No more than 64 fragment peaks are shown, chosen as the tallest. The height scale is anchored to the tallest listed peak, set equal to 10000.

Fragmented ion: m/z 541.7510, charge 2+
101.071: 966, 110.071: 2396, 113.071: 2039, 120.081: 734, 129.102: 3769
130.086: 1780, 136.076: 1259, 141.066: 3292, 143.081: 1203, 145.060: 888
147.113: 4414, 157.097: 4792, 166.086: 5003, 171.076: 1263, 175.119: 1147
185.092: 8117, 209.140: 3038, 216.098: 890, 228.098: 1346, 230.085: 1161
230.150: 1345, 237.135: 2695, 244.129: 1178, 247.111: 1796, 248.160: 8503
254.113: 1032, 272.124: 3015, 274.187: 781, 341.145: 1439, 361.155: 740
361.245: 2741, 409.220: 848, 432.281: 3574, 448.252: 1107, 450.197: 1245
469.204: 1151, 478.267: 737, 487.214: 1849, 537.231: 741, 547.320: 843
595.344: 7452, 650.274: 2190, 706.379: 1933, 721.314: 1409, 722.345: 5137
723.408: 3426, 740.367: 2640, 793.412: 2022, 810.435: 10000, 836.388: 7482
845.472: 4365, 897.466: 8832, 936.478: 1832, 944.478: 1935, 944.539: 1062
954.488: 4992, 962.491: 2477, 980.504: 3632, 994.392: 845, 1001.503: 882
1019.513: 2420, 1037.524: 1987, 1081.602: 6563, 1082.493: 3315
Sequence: VM(ox)NPTDAYR
Match confidence: 0.90
Other contenders: n/a
Elemental formula: C45H71N13O16S
Theoretical neutral mass: 1081.4862 Da
Intensity explained: 13%
Precursor neutral mass: 1081.487 Da
Order taken from the database: V1-M2, P4-D6, A7-Y8
Fragment assignments:
y7: 836.388
y6: 722.345
prec: 1082.493
b2: 247.111
imm. Y: 136.076
y1: 175.119
y4-NH3++: 254.113
y3: 409.220
b3: 361.155

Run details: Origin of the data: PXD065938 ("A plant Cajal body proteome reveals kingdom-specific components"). Taxonomy: Nicotiana benthamiana. The sample: material: leaf nuclear fractions and isolated Cajal bodies; extract: fluorescence-activated sorted nuclei and particles, crosslink reversed; method: label-free, Orbitrap Exploris 480, top20 HCD; pooled peak list. The digestion used trypsin. Note that fragments of known charge are reported as if singly charged.